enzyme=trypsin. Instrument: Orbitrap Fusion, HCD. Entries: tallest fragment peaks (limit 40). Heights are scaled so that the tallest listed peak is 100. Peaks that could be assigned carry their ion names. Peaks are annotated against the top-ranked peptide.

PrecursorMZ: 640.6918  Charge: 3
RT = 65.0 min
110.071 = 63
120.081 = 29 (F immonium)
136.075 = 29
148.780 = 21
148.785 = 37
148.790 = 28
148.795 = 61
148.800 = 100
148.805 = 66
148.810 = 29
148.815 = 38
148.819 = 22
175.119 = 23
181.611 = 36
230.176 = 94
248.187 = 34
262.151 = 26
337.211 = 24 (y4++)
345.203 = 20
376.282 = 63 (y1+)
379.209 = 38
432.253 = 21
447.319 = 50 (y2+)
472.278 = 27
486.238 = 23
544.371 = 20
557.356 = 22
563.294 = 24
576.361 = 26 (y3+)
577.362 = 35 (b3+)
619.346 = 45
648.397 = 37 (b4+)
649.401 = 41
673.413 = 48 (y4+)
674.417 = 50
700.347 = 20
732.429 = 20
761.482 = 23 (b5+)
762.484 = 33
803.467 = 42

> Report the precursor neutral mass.
Neutral mass: 1919.054 Da; formula: (m/z − 1.00728) × 3.

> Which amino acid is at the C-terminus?
Lysine, i.e. K.

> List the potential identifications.
* [TMT6plex]-FLSALAGENDPEAK[TMT6plex] - near certain

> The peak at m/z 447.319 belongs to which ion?
That peak, m/z 447.319, is y2+: the last 2 residues (AK), charge 1+.

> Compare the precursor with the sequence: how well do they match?
Since the calculated m/z is 640.6875, the error works out to +6.8 ppm.

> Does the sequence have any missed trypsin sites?
None present.

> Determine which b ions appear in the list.
b3, b4 and b5.